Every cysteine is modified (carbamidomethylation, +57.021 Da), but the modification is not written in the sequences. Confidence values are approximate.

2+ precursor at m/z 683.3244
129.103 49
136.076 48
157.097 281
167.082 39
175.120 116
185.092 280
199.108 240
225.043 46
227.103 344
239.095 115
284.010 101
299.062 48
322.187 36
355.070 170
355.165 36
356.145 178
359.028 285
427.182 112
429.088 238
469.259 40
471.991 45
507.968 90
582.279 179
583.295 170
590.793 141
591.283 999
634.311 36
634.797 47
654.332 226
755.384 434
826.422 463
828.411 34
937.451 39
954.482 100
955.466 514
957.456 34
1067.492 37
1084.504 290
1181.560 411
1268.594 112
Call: PSPEQ[Deamidated]ATANFFR (prob. 0.99)
Elemental formula: C61H88N16O20 | Theoretical neutral mass: 1364.6361 Da | Error: -1.3 ppm | Organism: Homo sapiens | Measured neutral mass: 1364.634 Da | Order not fixed by the main ion series: none
Marked peaks: y10(2+) at 591.283 | y8 at 955.466 | y7 at 826.422 | y6 at 755.384 | y10 at 1181.560 | internal PE at 227.103 | y9 at 1084.504 | a2 at 157.097 | b2 at 185.092 | internal PE-28 at 199.108 | y5 at 654.332 | y10-18(2+) at 582.279 | internal PEQ[Deamidated] at 356.145 | y4 at 583.295 | y1 at 175.120 | y11 at 1268.594 | internal PEQ[Deamidated]A at 427.182 | y11(2+) at 634.797 | y3 at 469.259 | b2-18 at 167.082 | y8-18 at 937.451 | y9-17 at 1067.492 | y2 at 322.187

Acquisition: This one is from Homo sapiens. Proteolysis was carried out with trypsin. MS/MS fragmentation: HCD.